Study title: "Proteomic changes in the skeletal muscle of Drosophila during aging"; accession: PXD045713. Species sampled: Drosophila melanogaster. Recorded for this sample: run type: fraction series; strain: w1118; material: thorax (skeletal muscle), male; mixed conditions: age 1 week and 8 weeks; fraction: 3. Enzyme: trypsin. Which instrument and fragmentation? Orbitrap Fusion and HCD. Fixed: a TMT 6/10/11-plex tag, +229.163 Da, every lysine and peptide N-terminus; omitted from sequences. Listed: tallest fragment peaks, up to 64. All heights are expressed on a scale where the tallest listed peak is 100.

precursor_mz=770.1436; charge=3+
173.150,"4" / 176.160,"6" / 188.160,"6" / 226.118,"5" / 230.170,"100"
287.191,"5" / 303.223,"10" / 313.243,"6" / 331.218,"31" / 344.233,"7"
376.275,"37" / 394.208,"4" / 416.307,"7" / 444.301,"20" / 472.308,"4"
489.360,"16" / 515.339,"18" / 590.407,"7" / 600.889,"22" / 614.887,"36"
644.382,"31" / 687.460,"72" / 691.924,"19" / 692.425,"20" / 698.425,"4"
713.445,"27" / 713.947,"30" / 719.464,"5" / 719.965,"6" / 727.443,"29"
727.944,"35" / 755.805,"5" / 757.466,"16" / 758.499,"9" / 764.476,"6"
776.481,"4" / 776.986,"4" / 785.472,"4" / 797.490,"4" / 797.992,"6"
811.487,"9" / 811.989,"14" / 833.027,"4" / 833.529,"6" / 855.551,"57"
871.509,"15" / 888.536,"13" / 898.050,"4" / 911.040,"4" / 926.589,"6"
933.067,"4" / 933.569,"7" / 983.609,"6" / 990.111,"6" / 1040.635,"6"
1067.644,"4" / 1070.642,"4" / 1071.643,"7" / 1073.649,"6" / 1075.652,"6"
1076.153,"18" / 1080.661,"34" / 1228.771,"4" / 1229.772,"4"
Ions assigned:
- 226.118: int(PGA)
- 230.170: intact tag
- 287.191: y3-NH3++
- 303.223: a1
- 331.218: b1
- 344.233: y4++
- 376.275: y1
- 394.208: int(PGAPA)
- 416.307: a2
- 444.301: b2
- 472.308: int(NK)
- 489.360: y2
- 515.339: b3
- 590.407: y3
- 614.887: b7++
- 644.382: b4
- 687.460: y4
- 691.924: b9++
- 692.425: b9++ iso1
- 719.464: y10++
- 719.965: y10++ iso1
- 727.443: b10++
- 727.944: b10++ iso1
- 757.466: b5
- 758.499: y5
- 764.476: precursor-NH3+++
- 776.481: y11++
- 776.986: y11++ iso1
- 811.487: b12++
- 811.989: b12++ iso1
- 833.027: y12++
- 833.529: y12++ iso1
- 855.551: y6
- 871.509: b6
- 888.536: y13-H2O++
- 926.589: y7
- 933.067: y14++
- 933.569: y14++ iso1
- 983.609: y8
- 1080.661: y9
- 1228.771: b7
- 1229.772: b7 iso1
Assignment: TIAELNKPGAPAPTLK
Probability correct: 99%
Molecular formula: C97[13C]12H185N22[15N]3O28; Calculated monoisotopic mass: 2307.4135 Da; Intensity explained: 80%; Bonds covered: 15 of 15; Species: Drosophila melanogaster